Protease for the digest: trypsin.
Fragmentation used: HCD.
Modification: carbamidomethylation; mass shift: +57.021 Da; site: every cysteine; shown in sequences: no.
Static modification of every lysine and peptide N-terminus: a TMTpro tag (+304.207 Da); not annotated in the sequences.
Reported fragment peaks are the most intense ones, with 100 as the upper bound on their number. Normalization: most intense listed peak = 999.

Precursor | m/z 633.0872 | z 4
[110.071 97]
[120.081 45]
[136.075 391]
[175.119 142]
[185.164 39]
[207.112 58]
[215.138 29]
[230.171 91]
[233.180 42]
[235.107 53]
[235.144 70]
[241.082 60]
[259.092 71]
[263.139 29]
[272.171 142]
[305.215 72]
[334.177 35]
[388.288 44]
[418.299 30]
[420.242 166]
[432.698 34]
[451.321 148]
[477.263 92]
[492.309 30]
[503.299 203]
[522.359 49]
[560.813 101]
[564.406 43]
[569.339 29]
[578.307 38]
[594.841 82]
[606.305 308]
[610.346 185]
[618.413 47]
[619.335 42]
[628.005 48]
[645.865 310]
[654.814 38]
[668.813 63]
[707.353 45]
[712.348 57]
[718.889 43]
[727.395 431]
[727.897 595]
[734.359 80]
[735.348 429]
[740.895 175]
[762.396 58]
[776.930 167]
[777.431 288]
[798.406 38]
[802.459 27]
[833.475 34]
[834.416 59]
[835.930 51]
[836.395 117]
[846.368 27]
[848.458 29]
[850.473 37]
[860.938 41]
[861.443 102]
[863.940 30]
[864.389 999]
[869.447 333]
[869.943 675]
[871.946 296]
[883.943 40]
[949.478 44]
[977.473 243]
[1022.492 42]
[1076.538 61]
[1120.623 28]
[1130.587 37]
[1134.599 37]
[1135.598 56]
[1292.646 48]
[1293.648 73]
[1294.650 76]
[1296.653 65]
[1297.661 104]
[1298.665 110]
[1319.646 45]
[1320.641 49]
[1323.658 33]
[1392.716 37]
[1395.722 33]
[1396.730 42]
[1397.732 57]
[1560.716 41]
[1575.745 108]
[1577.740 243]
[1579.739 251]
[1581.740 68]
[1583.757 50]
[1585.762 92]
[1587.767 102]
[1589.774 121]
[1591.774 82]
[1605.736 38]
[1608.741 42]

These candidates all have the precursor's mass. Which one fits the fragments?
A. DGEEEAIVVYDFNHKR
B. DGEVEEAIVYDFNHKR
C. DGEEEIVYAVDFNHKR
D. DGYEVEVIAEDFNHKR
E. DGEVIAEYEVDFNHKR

C fits best.

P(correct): 99%
Identified fragments:
- y1, 175.119
- y5(2+), 503.299
- y6, 1120.623
- y6(2+), 560.813
- y7(2+), 610.346
- y8(2+), 645.865
- y9(2+), 727.395
- y10(2+), 776.930
- y11(2+), 833.475
- b1, 420.242
- b2, 477.263
- b3, 606.305
- b4, 735.348
- b5, 864.389
- b6, 977.473
- b7, 1076.538
- y9-NH3(2+), 718.889
- a3, 578.307
- a4, 707.353
- a5, 836.395
- a6, 949.478
- YA-CO internal, 207.112
- YA internal, 235.107
- VY-CO internal, 235.144
- EE-H2O internal, 241.082
- EE internal, 259.092
- VY internal, 263.139
- VYA internal, 334.177
- imm. H, 110.071
- imm. F, 120.081
- imm. Y, 136.075
- whole tag, 305.215
- y9(2+) M+1, 727.897
- y10(2+) M+1, 777.431